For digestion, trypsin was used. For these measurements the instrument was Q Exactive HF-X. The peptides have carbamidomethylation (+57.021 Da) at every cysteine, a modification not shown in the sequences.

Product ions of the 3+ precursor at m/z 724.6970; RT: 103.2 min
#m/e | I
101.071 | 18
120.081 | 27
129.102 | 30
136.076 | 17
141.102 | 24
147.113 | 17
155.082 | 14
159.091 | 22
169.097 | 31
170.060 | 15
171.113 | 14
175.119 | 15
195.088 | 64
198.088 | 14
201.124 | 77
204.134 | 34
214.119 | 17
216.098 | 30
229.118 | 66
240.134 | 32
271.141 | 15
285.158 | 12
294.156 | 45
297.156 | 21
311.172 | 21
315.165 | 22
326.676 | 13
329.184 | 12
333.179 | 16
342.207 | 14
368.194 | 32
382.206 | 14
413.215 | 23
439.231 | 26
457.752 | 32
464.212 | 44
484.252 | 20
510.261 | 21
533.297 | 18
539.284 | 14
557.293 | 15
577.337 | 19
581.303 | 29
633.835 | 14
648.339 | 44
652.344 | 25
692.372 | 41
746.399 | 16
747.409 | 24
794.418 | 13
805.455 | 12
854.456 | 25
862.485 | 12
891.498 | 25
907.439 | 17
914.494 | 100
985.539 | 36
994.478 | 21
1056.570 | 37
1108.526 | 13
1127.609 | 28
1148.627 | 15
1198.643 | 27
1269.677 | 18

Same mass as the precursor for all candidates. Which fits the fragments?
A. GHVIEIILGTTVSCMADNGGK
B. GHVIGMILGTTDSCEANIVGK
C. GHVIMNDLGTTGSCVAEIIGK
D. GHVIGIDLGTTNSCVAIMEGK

Answer: D
Matched b and y fragment ions: 4 for A, 4 for B, 4 for C and 15 for D.

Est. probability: 99%
Assigned peaks: 129.102: y1-H2O | 147.113: y1 | 195.088: b2 | 204.134: y2 | 294.156: b3 | 315.165: y3-H2O | 333.179: y3 | 464.212: y4 | 577.337: b6 | 581.303: b12-NH3(2+) | 648.339: y6 | 692.372: b7 | 747.409: y7 | 805.455: b8 | 862.485: b9 | 907.439: y8 | 994.478: y9 | 1108.526: y10